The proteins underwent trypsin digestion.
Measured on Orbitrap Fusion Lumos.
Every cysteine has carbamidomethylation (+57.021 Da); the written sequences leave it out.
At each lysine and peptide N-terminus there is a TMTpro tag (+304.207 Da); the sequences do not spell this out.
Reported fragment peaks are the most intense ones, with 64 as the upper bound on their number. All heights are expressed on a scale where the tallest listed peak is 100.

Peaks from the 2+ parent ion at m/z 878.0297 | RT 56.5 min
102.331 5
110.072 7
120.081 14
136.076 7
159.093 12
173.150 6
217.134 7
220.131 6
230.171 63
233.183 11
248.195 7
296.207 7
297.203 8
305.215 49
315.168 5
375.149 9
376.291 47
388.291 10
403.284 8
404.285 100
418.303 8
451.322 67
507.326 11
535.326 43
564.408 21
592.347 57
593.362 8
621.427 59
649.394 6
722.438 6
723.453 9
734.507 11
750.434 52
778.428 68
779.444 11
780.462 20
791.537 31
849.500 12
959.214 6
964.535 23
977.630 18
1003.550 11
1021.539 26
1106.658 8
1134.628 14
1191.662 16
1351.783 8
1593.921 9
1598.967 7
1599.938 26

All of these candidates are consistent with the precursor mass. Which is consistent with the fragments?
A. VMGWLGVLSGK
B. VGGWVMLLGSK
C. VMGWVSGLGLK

Answer: C
Count of matched b and y ions: 7 for A, 3 for B and 15 for C.

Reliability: 0.99
Ions assigned: b1 (404.285), b4 (778.428), y1 (451.322), y3 (621.427), b3 (592.347), a4 (750.434), intact tag (305.215), a1 (376.291), b2 (535.326), y5 (791.537), b7 (1021.539), b6 (964.535), y2 (564.408), y7 (977.630), b9 (1191.662), b8 (1134.628), imm(W) (159.093), y4 (734.507), a2 (507.326), b7-H2O (1003.550), internal MGW (375.149), y10 (1351.783), internal SGLG (315.168)